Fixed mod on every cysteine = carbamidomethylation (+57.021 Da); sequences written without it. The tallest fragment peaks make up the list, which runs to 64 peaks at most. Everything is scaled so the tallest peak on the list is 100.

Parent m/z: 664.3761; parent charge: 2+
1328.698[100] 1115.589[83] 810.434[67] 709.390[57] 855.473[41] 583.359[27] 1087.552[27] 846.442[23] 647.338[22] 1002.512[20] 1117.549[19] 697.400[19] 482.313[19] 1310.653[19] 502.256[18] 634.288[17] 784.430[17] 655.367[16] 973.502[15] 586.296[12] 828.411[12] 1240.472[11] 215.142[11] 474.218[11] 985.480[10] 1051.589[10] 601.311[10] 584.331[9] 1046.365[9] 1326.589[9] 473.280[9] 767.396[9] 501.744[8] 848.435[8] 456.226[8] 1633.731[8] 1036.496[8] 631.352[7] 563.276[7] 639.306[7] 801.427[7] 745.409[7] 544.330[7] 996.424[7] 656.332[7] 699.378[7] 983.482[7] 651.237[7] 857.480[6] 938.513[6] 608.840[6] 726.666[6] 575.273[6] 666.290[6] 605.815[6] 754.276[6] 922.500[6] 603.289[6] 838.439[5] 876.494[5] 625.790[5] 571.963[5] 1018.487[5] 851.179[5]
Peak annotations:
482.313  y4
583.359  y5
697.400  y6
784.430  y7
855.473  y8
1002.512  y9
1115.589  y10
473.280  b4
631.352  b6
846.442  b8
767.396  y7-17
838.439  y8-17
938.513  y9-64
985.480  y9-17
1051.589  y10-64
655.367  precursor-18(2+)
Best hit: LVIM(ox)ASNTPPLR
Match probability: 99%
PTMs: oxidation on M4
Elemental formula: C58H102N16O17S
Calculated monoisotopic mass: 1326.7330 Da
Error: +3.5 ppm
Explained intensity: 33%
Backbone bonds with an ion: 7 of 11
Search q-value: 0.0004
Source protein: 60S ribosomal protein L30 (L914_18857, W2FTT6)
Order not fixed by the main ion series: L1-V2, P9-R12
Another precursor seems to contribute: ELNYTSTQVFK (2+), giving y6 709.390, y7 810.434, y8 973.502, b9 1036.496, y9 1087.552

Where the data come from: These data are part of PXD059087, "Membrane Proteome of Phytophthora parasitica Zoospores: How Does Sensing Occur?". The biological material was derived from Phytophthora nicotianae. Experimental condition: material: zoospore flagella membrane fraction; time: zoospore stage; medium: V8 liquid medium, then 2% water agar for 7 days, zoospores released in water; extract: membrane-enriched (Mem-PER), SDS-PAGE gel band in-gel tryptic digest. Proteolysis was carried out with trypsin. Which instrument? timsTOF Pro.